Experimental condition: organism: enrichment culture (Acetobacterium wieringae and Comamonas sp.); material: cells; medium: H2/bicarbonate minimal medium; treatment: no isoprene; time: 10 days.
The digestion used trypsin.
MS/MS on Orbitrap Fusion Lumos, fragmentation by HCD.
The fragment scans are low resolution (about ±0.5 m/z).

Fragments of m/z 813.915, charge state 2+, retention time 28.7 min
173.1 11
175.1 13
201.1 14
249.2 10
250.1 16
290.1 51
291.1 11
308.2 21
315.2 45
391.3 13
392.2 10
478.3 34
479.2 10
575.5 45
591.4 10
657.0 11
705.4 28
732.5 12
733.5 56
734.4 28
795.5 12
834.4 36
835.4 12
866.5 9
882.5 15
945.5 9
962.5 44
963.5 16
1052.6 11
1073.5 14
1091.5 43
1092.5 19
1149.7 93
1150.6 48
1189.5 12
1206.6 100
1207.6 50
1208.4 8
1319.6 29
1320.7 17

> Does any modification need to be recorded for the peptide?
No, none.

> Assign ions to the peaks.
882.5,y8
1052.6,y10
1149.7,y11
657.0,y12^2
201.1,b2
315.2,b3
478.3,b4
945.5,b9
1073.5,b10
173.1,a2
575.5,y11^2 or b5
479.2,b4 iso1
1150.6,y11 iso1

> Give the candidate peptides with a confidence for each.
{"SINYPGLAEQQAAHK": "very high"}

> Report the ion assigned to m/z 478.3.
The peak at m/z 478.3 is b4: the first 4 residues (SINY), charge 1+.